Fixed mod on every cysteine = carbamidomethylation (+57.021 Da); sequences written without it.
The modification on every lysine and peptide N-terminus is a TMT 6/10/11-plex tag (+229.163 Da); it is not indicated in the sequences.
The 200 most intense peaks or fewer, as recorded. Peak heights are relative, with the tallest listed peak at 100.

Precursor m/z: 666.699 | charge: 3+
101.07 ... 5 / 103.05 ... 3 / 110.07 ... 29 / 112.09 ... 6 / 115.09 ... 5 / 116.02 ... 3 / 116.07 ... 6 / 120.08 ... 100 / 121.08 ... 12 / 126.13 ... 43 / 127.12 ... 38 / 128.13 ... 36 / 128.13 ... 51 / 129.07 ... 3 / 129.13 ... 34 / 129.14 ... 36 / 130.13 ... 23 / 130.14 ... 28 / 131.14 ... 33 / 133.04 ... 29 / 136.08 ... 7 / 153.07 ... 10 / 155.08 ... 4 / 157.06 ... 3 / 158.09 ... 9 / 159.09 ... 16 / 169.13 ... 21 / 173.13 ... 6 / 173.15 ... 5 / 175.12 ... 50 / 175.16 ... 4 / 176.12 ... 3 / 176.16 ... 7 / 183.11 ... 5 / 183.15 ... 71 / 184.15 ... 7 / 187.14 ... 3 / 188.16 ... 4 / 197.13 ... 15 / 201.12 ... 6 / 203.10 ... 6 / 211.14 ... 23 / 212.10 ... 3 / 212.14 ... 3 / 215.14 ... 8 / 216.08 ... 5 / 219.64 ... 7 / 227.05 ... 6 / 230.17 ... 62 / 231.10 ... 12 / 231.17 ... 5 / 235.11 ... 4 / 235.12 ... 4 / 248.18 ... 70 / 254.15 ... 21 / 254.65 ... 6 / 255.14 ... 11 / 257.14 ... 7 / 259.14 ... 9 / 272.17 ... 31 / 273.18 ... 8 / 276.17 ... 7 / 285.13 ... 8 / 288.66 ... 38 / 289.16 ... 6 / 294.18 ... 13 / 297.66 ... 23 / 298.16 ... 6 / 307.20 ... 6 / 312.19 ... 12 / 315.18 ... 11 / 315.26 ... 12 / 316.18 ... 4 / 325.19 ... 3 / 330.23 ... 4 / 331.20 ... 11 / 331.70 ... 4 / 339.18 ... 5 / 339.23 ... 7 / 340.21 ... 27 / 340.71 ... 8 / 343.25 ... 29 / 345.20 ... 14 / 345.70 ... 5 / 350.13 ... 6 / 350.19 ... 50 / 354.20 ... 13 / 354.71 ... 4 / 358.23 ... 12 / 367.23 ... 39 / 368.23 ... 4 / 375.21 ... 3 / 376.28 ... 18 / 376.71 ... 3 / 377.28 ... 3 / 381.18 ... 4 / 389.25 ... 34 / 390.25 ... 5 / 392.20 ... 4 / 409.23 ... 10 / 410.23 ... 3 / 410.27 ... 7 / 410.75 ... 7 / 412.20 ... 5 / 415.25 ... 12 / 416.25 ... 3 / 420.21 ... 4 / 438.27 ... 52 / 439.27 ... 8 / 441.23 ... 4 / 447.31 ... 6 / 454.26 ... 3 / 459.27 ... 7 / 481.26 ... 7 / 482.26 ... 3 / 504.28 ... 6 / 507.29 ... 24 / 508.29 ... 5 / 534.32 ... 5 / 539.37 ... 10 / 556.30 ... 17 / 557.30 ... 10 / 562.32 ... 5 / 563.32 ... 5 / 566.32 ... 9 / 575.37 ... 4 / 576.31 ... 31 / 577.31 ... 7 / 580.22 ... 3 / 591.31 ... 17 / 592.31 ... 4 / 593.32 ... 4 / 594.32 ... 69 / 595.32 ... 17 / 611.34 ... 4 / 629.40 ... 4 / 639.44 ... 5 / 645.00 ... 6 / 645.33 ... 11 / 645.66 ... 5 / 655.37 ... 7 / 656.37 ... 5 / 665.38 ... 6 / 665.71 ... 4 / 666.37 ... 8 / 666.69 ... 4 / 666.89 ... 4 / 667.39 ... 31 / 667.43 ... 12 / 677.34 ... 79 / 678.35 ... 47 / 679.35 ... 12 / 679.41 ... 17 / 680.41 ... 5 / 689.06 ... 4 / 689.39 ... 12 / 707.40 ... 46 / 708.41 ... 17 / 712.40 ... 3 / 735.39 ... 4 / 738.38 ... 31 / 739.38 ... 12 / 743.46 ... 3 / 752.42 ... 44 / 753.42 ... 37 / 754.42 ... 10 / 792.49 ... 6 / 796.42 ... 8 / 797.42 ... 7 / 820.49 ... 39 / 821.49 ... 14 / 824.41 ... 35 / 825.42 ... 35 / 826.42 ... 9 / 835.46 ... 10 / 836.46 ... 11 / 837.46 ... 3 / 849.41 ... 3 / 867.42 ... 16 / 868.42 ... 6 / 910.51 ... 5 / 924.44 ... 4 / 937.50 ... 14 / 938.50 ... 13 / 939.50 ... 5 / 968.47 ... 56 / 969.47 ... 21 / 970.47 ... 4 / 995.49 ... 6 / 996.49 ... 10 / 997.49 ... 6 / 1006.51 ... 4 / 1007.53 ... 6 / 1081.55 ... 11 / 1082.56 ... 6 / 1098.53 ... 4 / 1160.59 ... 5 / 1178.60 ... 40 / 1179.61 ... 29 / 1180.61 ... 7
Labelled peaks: y1 +R = 175.12, y2 +T = 276.17, y3 +I = 389.25, y4 +D = 504.28, y5 +S = 591.31, y6 +F = 738.38, y7 +E = 867.42, y8 +T = 968.47, y9 +I = 1081.55, y10 +P = 1178.60, b1 +H = 367.23, b2 +A = 438.27, b2++ = 219.64, b3 +S[Dehydrated] = 507.29, b3++ = 254.15, b4 +S = 594.32, b4++ = 297.66, b5 +I = 707.40, b5++ = 354.20, b6 +L = 820.49, b6++ = 410.75, b7++ +P = 459.27, y1-NH3 = 158.09, y2-NH3 = 259.14, y7-H2O = 849.41, y10-H2O = 1160.59, b4-H2O = 576.31, b4-H2O++ = 288.66, b5-H2O = 689.39, b5-H2O++ = 345.20, b13-H2O++ = 796.42, a1 = 339.23, a2 = 410.27, a4 = 566.32, a5 = 679.41, a6 = 792.49, int(S[Dehydrated]S-CO) = 129.07, int(S[Dehydrated]S) = 157.06, int(SI-CO) = 173.13, int(SI-H2O) = 183.11, int(LP-CO) = 183.15, int(IT-CO) = 187.14, int(IT-H2O) = 197.13, int(SI) = 201.12, int(TE-CO) = 203.10, int(LP) = 211.14, int(IT) = 215.14, int(TE) = 231.10, int(FS) = 235.11, int(PIT-H2O) = 294.18, int(PIT) = 312.19, int(FSD) = 350.13, int(PITE) = 441.23, immonium H = 110.07, immonium R-NH3 = 112.09, immonium F = 120.08, whole tag = 230.17, reporter ion = 126.13, reporter ion = 127.12, reporter ion = 128.13, reporter ion = 128.13, reporter ion = 129.13, reporter ion = 129.14, reporter ion = 130.13, reporter ion = 130.14, reporter ion = 131.14, immonium F iso1 = 121.08, y1 iso1 = 176.12, int(LP-CO) iso1 = 184.15, whole tag iso1 = 231.17, b3++ iso1 = 254.65, b4-H2O++ iso1 = 289.16, b4++ iso1 = 298.16, b5-H2O++ iso1 = 345.70, b5++ iso1 = 354.71, b1 iso1 = 368.23, y3 iso1 = 390.25, b2 iso1 = 439.27, b3 iso1 = 508.29, b4-H2O iso1 = 577.31, y5 iso1 = 592.31, b4 iso1 = 595.32, a5 iso1 = 680.41, b5 iso1 = 708.41, y6 iso1 = 739.38, b6 iso1 = 821.49, y7 iso1 = 868.42, y8 iso1 = 969.47, y8 iso2 = 970.47, y9 iso1 = 1082.56, y10 iso1 = 1179.61, y10 iso2 = 1180.61
Matches:
- HAS[Dehydrated]SILPITEFSDITR | 85%
- HASS[Dehydrated]ILPITEFSDITR | 5%
PTMs: dehydration on S3
Formula: C87[13C]4H145N22[15N]O27
Intensity explained: 60%
Cleavages seen: 15 of 15
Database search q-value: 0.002
Neutral mass: 1997.075 Da
Residues the ladder does not order: none

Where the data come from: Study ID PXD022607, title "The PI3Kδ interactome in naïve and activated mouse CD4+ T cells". The sample was prepared from Mus musculus. Recorded for this sample: material: CD4+ T cell blasts; extract: streptavidin affinity purification; mixed: p110δ-AviTag vs control pull-down, unstimulated vs TCR-stimulated. Enzyme used for proteolysis: trypsin. Peptides were fragmented with HCD and the spectra were recorded on Q Exactive Plus.